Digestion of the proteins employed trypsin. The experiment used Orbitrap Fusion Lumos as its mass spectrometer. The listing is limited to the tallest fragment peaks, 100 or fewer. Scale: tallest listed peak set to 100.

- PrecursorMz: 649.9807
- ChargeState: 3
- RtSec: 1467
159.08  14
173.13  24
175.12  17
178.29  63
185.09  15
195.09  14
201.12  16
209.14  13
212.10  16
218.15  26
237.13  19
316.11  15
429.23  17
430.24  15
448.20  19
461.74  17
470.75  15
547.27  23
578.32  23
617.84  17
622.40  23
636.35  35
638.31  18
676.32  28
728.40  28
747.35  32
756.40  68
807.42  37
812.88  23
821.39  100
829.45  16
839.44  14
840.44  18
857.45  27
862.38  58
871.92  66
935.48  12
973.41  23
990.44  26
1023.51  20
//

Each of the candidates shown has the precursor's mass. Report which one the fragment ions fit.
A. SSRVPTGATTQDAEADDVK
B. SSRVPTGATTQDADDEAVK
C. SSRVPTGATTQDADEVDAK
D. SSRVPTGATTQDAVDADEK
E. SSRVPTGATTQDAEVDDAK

It's E: SSRVPTGATTQDAEVDDAK. b and y ions matched to peaks: 9 for A, 8 for B, 9 for C, 8 for D and 11 for E.

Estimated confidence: 0.99
Peak identities:
- 201.12: y2-17
- 218.15: y2
- 316.11: internal DAE
- 429.23: b9^2+
- 430.24: b4
- 448.20: y4
- 470.75: b10-18^2+
- 547.27: y5
- 676.32: y6
- 728.40: a8
- 747.35: y7
- 756.40: b8
- 829.45: a9
- 839.44: b9-18
- 857.45: b9
- 862.38: y8
- 973.41: y9-17
- 990.44: y9